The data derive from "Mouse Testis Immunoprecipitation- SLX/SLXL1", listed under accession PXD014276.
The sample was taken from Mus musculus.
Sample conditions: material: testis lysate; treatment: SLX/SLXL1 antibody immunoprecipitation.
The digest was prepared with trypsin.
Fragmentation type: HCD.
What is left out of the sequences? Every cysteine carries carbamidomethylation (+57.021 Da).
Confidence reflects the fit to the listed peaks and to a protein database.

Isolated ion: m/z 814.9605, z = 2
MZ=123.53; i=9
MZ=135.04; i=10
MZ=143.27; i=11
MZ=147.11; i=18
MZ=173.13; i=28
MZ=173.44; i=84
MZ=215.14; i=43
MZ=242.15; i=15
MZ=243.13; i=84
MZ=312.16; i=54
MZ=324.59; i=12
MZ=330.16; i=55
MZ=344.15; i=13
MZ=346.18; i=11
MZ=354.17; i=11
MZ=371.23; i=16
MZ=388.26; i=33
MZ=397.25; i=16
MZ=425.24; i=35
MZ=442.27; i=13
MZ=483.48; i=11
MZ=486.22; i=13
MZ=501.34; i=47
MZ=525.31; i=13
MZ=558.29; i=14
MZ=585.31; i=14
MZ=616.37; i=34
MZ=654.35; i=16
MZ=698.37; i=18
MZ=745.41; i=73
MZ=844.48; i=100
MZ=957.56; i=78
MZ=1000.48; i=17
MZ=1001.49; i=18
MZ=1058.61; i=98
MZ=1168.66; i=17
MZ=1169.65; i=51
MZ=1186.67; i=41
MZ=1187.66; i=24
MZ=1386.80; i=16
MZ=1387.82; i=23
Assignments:
| m/z | ion |
|---|---|
| 147.11 | y1 +K |
| 388.26 | y3 +QL |
| 501.34 | y4 +L |
| 616.37 | y5 +D |
| 745.41 | y6 +E |
| 844.48 | y7 +V |
| 957.56 | y8 +L |
| 1058.61 | y9 +T |
| 1186.67 | y10 +Q |
| 1386.80 | y12 +SL |
| 243.13 | b2 +LE |
| 330.16 | b3 +S |
| 371.23 | y3-NH3 |
| 1168.66 | y10-H2O |
| 1169.65 | y10-NH3 |
| 312.16 | b3-H2O |
| 425.24 | b4-H2O |
| 654.35 | b6-H2O |
| 215.14 | a2 |
| 242.15 | internal LQ |
| 344.15 | internal VED |
| 486.22 | internal EDLQ |
| 1387.82 | y12 13C |
ID: LESLQTLVEDLQLK
Certainty: 0.99
Other possibilities: none
PTMs: none; Precursor error: +2.0 ppm; Protein: Coiled-coil domain-containing protein 158 (Ccdc158, Q8CDI6); Measured neutral mass: 1627.906 Da; Order not shown by the fragments: L1-E2, Q12-L13